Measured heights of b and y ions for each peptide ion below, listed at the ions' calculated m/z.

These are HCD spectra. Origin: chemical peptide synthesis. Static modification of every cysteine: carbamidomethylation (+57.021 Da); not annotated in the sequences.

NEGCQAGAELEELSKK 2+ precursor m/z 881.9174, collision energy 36
-----
peak 147.113 2000 y1
peak 244.093 10000 b2
peak 275.208 2300 y2
peak 301.114 4099 b3
peak 362.240 5601 y3
peak 461.145 2000 b4
peak 475.324 3999 y4
peak 589.203 300 b5
peak 604.366 3701 y5
peak 660.241 600 b6
peak 733.409 3000 y6
peak 846.493 3301 y7
peak 975.536 3701 y8
peak 1046.573 2300 y9
peak 1103.594 9800 y10
peak 1174.631 6499 y11
peak 1302.690 1400 y12
peak 1462.721 400 y13
peak 1519.742 800 y14
-----

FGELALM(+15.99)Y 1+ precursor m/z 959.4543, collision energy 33
-----
peak 182.081 100 y1
peak 205.097 3000 b2
peak 329.117 10000 y2
peak 334.140 9600 b3
peak 442.201 4900 y3
peak 447.224 4099 b4
peak 513.238 1000 y4
peak 518.261 7798 b5
peak 626.322 500 y5
peak 631.345 2200 b6
peak 778.380 600 b7
-----

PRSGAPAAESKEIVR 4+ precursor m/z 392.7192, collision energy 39
-----
peak 175.119 10000 y1
peak 199.611 500 b4 2+
peak 254.161 1200 b2
peak 274.187 1200 y2
peak 283.656 300 b6 2+
peak 322.708 200 y5 2+
peak 341.193 600 b3
peak 366.224 300 y6 2+
peak 387.271 2200 y3
peak 398.215 3101 b4
peak 466.264 300 y8 2+
peak 469.252 4399 b5
peak 501.783 400 y9 2+
peak 516.314 3701 y4
peak 566.305 400 b6
peak 644.409 1100 y5
peak 731.441 1899 y6
peak 860.484 800 y7
peak 931.521 600 y8
peak 1002.558 400 y9
-----

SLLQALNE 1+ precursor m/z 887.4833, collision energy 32
-----
peak 201.123 8799 b2
peak 262.103 4199 y2
peak 314.207 5898 b3
peak 375.187 1400 y3
peak 442.266 4500 b4
peak 446.225 900 y4
peak 513.303 10000 b5
peak 574.283 1000 y5
peak 626.387 1801 b6
peak 687.367 400 y6
-----

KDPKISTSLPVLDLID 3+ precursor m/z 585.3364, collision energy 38
-----
peak 134.045 2100 y1
peak 244.129 5098 b2
peak 247.129 6401 y2
peak 341.182 500 b3
peak 429.240 700 b8 2+
peak 469.277 1100 b4
peak 485.782 3000 b9 2+
peak 534.308 7300 b10 2+
peak 582.361 2200 b5
peak 583.843 7100 b11 2+
peak 640.385 1300 b12 2+
peak 669.393 600 b6
peak 697.898 4399 b13 2+
peak 770.441 400 b7
peak 857.473 1400 b8
peak 970.557 10000 b9
peak 1166.678 1100 b11
-----

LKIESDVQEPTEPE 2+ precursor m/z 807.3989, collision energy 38
-----
peak 148.060 900 y1
peak 242.186 600 b2
peak 245.113 10000 y2
peak 355.270 300 b3
peak 484.313 200 b4
peak 571.345 100 b5
peak 572.256 200 y5
peak 686.372 400 b6
peak 785.440 300 b7
peak 913.499 300 b8
peak 1042.542 300 b9
-----